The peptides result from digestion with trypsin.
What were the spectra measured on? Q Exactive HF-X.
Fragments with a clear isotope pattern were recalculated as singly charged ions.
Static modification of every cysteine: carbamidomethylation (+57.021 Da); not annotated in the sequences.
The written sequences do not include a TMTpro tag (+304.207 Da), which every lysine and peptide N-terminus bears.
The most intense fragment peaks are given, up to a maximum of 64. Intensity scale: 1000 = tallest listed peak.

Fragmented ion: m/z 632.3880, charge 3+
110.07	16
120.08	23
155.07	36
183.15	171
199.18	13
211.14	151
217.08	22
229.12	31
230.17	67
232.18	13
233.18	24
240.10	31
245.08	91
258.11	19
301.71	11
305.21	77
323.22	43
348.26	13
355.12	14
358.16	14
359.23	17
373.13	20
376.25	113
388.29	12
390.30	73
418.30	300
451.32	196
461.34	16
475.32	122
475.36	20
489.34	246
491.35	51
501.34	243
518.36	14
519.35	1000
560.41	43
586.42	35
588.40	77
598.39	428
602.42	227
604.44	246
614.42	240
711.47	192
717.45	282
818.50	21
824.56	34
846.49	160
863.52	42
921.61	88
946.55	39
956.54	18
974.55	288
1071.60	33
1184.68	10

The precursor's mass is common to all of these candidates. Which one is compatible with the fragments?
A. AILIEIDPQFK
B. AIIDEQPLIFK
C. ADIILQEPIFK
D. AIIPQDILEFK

The answer is B, AIIDEQPLIFK. Counting the matched b and y ions gives 5 for A, 13 for B, 6 for C and 5 for D.

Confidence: 99%
Ions assigned:
451.32  y(1)
598.39  y(2)
711.47  y(3)
824.56  y(4)
921.61  y(5)
376.25  b(1)
489.34  b(2)
602.42  b(3)
717.45  b(4)
846.49  b(5)
974.55  b(6)
1071.60  b(7)
1184.68  b(8)
956.54  b(6)-H2O
348.26  a(1)
461.34  a(2)
818.50  a(5)
946.55  a(6)
183.15  internal PL-CO
211.14  internal PL
217.08  internal DE-CO
229.12  internal ID
240.10  internal EQ-H2O
245.08  internal DE
258.11  internal EQ
355.12  internal DEQ-H2O
358.16  internal IDE
373.13  internal DEQ
120.08  Imm-F
305.21  intact tag